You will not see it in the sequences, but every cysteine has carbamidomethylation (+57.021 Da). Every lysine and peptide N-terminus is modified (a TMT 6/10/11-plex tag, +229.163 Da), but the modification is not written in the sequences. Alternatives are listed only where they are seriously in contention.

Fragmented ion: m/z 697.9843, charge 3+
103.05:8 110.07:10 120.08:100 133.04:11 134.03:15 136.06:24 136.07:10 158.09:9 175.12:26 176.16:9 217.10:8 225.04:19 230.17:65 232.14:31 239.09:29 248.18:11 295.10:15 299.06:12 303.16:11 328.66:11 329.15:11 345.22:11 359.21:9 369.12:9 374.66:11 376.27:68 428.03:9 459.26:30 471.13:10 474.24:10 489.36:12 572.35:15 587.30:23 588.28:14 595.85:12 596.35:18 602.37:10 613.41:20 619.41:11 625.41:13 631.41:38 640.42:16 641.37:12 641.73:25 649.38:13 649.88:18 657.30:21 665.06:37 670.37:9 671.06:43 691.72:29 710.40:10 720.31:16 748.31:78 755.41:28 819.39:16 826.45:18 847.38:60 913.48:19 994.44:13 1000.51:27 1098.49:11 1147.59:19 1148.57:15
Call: EN(+0.98)NCVFS(+79.97)SANSINIGR (highly likely, 85%); else other (less likely, 15%)
Formula: C80[13C]4H136N24[15N]O33PS
Precursor mass error: +0.7 ppm
Share of listed intensity explained: 47%
Backbone bonds with an ion: 11 of 15
Species: Clostridium acetobutylicum
Stretches of unproven order: S7-S11
Identified fragments:
y1 +R 175.12
y2 +G 232.14
y3 +I 345.22
y4 +N 459.26
y5 +I 572.35
y10 1098.49
b1 +E 359.21
b2 +N(+0.98) 474.24
b3 +N 588.28
b4 +C 748.31
b5 +V 847.38
b6 +F 994.44
y1-NH3 158.09
y6-H2O 641.37
y7-H2O 755.41
y8-H2O 826.45
y9-H2O 913.48
y10-H3PO4 1000.51
y11-H3PO4 1147.59
a4 720.31
Imm-F 120.08
Imm-C(cam) 133.04
cleaved tag 230.17

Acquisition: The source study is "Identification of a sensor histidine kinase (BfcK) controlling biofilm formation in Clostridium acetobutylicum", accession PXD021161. Organism: Clostridium acetobutylicum. Sample details: medium: P2 fermentation medium. The proteins underwent trypsin digestion. MS/MS on Q Exactive, fragmentation by HCD.